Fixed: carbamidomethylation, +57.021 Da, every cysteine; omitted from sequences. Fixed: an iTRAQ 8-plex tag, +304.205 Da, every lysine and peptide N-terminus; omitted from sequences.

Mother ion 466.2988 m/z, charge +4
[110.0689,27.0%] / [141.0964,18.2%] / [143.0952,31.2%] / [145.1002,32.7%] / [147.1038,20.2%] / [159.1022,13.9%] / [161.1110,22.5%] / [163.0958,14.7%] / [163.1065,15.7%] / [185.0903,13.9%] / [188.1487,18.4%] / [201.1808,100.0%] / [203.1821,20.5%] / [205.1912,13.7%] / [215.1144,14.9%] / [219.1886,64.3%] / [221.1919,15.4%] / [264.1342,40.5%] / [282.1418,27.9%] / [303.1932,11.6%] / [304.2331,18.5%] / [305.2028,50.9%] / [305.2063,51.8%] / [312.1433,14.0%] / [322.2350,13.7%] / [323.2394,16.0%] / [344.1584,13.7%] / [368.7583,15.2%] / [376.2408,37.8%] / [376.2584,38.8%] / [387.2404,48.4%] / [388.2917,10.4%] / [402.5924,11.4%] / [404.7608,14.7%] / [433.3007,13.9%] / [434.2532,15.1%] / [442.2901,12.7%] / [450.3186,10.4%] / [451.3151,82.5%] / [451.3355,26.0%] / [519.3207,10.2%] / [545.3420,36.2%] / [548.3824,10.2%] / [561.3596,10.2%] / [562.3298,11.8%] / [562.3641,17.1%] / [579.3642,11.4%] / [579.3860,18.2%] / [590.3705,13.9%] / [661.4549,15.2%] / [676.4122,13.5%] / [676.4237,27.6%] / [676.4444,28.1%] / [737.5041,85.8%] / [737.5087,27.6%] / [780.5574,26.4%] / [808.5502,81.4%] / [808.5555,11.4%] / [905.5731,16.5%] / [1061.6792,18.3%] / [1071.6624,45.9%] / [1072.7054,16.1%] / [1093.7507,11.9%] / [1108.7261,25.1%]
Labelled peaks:
* 451.3151 = y1
* 579.3642 = y2
* 676.4237 = y3
* 387.2404 = y4^2
* 737.5087 = b1
* 808.5502 = b2
* 545.3420 = b5^2
* 561.3596 = y2-H2O
* 1071.6624 = b5-H2O
* 780.5574 = a2
* 264.1342 = internal PPS-H2O
* 282.1418 = internal PPS
Matches:
1. KAPPSPPQK 0.99
PTMs: only the fixed ones
Calculated mass: 1861.1553 Da
Share of listed intensity explained: 28%
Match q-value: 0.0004
Neutral mass: 1861.166 Da

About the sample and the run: Sample from Arachis hypogaea. Sample conditions: run type: fraction series; material: shell; extract: high-pH reversed-phase peptide fraction; itraq channels: mixed treatment conditions. Cleaved with trypsin. The instrument was TripleTOF 5600.